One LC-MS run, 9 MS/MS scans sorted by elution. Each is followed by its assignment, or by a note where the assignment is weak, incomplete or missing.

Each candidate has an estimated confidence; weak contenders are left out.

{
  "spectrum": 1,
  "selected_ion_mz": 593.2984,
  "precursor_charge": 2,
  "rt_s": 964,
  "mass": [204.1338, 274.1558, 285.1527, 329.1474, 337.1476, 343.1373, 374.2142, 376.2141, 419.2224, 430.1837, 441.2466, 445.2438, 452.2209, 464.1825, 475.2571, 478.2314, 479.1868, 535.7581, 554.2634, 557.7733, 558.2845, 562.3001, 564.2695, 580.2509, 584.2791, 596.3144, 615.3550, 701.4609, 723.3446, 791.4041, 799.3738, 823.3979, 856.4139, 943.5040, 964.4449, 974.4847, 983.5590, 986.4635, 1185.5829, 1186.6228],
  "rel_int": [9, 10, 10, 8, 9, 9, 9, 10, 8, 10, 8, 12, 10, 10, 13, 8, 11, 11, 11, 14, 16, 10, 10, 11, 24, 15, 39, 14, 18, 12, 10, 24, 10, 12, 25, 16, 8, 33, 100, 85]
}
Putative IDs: {"AKYDNYINGK": 0.99}
Protein match: Aldehyde dehydrogenase (SAMN05444388_11013, A0A1M5SI97)
Organism: Flavobacterium johnsoniae
Assignments:
986.4635 → y8
964.4449 → b8-H2O
823.3979 → y7
204.1338 → y2
478.2314 → b4

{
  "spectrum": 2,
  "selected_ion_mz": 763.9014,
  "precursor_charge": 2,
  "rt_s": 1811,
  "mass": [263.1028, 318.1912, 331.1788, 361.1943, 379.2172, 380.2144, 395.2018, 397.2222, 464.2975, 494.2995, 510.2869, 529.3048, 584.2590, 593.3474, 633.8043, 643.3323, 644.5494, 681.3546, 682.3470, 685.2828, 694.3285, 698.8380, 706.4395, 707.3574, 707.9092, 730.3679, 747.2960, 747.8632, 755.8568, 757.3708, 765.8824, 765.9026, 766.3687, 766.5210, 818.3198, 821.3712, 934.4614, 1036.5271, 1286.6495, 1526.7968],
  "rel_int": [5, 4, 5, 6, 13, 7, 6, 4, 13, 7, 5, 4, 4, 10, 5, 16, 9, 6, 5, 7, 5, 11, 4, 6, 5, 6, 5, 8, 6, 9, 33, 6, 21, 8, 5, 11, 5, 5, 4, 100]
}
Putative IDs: {"LQHITLEYTGSHK": 0.90}
Protein match: Magnesium transport protein CorA (corA, A0A1M5M5I4)
Organism: Flavobacterium johnsoniae
Assignments:
1526.7968 → prec
643.3323 → y11^2
821.3712 → y7
698.8380 → y12-NH3^2
593.3474 → b5
707.3574 → y12^2
361.1943 → b3-H2O
934.4614 → y8
682.3470 → b12-NH3^2

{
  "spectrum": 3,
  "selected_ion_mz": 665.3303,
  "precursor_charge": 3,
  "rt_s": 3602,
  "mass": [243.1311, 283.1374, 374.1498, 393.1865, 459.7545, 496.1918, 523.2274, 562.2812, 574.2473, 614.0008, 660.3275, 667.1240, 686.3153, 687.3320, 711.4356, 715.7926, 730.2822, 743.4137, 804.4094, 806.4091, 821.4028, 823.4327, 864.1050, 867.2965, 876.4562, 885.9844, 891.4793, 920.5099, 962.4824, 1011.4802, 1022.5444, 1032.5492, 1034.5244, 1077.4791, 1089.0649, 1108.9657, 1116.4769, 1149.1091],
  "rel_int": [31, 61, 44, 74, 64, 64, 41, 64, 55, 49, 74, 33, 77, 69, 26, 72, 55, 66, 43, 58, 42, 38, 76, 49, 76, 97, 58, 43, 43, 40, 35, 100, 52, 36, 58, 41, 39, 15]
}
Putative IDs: {"DRQSGAAYIDLELNATEK": 0.90}
Protein match: Iron complex outermembrane recepter protein (SAMN05444388_101451, A0A1M5GK54)
Organism: Flavobacterium johnsoniae
Assignments:
686.3153 → b7
660.3275 → b12^2
562.2812 → y5
804.4094 → y7
962.4824 → b9
1077.4791 → b10

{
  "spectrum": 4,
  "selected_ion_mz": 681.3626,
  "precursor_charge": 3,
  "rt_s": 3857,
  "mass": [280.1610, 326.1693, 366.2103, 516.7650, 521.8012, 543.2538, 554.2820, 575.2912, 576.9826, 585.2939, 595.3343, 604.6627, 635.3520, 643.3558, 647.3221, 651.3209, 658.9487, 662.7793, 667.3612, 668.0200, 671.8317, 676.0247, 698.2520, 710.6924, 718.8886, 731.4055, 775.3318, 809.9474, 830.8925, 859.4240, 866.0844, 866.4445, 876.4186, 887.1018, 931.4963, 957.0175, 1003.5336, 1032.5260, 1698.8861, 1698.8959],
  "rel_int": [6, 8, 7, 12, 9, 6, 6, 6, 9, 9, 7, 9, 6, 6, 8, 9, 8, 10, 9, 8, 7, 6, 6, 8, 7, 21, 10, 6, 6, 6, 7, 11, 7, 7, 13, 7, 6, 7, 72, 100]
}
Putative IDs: {"ETLPDLEVIKTNAEDGVAK": 0.60, "other": 0.40}
Assignments:
1698.8861 → y16
516.7650 → y10^2
604.6627 → y17^3
667.3612 → int. PDLEVI
326.1693 → b3-H2O
957.0175 → y18^2
1032.5260 → y10
554.2820 → int. PDLEV

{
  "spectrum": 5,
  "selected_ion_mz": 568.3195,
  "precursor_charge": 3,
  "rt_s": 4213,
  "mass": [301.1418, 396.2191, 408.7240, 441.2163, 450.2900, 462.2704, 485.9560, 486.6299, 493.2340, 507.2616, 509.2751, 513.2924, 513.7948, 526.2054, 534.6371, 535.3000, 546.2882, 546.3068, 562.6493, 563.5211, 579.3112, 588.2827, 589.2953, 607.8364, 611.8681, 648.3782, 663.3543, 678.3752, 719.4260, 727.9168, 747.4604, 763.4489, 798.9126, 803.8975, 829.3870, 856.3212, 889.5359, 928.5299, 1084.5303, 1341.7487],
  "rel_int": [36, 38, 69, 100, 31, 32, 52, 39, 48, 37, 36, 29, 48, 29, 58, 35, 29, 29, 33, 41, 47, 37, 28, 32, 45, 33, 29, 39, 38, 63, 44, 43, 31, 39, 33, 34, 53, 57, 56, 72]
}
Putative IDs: {"TFIGKDIIHVAVFDK": 0.90}
Assignments:
1341.7487 → y12
727.9168 → y13^2
534.6371 → y14^3
928.5299 → y8
579.3112 → y5
678.3752 → y6
562.6493 → prec-NH3^3
513.2924 → b9^2

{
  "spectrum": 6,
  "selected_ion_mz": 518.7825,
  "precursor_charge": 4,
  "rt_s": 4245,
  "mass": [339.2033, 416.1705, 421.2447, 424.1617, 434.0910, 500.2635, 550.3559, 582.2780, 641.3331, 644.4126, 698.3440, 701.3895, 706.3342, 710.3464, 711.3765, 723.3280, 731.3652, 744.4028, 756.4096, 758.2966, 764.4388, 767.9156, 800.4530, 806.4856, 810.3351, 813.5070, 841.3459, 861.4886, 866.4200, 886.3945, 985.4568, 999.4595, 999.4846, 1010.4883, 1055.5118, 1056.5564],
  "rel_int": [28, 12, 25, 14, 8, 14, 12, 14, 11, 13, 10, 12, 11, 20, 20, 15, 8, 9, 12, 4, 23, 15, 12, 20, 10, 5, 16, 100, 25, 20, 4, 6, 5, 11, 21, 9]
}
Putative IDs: {"ILYNHLWDGVPSQVFKR": 0.90}
Protein match: Aconitate hydratase A (Fjoh_1952, A5FII8)
Organism: Flavobacterium johnsoniae
Assignments:
861.4886 → y7
339.2033 → y5^2
764.4388 → y6
1055.5118 → b8
641.3331 → b5
698.3440 → b12^2

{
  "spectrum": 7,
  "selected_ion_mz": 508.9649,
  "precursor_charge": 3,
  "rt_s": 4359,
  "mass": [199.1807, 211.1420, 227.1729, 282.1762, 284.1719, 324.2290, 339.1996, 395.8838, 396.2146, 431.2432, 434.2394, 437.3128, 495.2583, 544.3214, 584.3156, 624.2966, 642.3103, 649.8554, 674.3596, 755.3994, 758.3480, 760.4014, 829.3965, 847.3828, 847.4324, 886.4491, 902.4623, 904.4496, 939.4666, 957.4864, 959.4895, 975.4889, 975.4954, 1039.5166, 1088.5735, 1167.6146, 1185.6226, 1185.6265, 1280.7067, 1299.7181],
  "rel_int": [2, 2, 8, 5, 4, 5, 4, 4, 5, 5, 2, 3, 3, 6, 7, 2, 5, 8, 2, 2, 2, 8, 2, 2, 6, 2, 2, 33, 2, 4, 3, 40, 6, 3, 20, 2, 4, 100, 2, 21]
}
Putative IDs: {"IIIPLAGSSEIFHK": 0.99}
Protein match: Nucleotidyl transferase (Fjoh_0349, A5FN27)
Organism: Flavobacterium johnsoniae
Assignments:
1185.6265 → y11
975.4889 → y9
904.4496 → y8
1088.5735 → y10
227.1729 → b2
760.4014 → y6
649.8554 → y12^2
584.3156 → y11-H2O^2
544.3214 → y4
847.4324 → y7
324.2290 → int. IIP
431.2432 → y3
957.4864 → y9-H2O
284.1719 → y2
437.3128 → b4
211.1420 → int. IP
1280.7067 → y12-H2O
886.4491 → y8-H2O
1167.6146 → y11-H2O
199.1807 → a2

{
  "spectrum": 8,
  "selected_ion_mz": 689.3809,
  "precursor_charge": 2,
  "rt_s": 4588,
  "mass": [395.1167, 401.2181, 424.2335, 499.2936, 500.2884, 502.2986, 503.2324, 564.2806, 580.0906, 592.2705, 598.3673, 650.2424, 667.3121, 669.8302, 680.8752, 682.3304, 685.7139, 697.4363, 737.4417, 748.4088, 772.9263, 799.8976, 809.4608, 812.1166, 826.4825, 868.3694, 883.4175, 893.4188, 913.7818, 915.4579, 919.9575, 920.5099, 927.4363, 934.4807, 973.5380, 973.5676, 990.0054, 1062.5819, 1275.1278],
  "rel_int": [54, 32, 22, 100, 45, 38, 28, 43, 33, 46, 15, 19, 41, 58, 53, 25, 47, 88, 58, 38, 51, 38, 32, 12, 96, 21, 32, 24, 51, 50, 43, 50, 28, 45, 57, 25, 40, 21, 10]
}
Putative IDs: {"IGFSFEVVPNIR": 0.90}
Protein match: Outer membrane protein beta-barrel domain-containing protein (Fjoh_3381, A5FEI0)
Organism: Flavobacterium johnsoniae
Assignments:
499.2936 → y4
826.4825 → y7
697.4363 → y6
973.5380 → y8
680.8752 → prec-NH3^2
809.4608 → y7-NH3
598.3673 → y5

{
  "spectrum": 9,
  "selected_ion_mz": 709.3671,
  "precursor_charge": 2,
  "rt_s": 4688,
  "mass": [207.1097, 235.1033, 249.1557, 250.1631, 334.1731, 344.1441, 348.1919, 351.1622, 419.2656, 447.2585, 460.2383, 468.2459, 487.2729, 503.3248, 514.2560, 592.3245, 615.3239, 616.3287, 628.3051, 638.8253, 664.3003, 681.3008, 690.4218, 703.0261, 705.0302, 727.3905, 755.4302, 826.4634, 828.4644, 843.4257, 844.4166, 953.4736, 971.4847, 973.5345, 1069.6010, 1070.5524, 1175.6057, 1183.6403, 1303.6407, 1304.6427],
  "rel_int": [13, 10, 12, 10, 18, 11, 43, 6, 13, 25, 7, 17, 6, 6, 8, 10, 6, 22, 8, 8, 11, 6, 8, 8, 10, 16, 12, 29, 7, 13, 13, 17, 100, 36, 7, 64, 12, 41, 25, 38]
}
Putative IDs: {"SFLVQDFLASYK": 0.90}
Assignments:
971.4847 → y8
1070.5524 → y9
348.1919 → b3
1183.6403 → y10
447.2585 → b4
953.4736 → y8-H2O
468.2459 → y4
419.2656 → a4
843.4257 → y7
592.3245 → y10^2

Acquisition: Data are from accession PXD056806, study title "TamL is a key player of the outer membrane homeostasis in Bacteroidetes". Sample species: Flavobacterium johnsoniae. Sample conditions: medium: CYE medium. Digestion enzyme: trypsin. Source instrument: timsTOF Pro.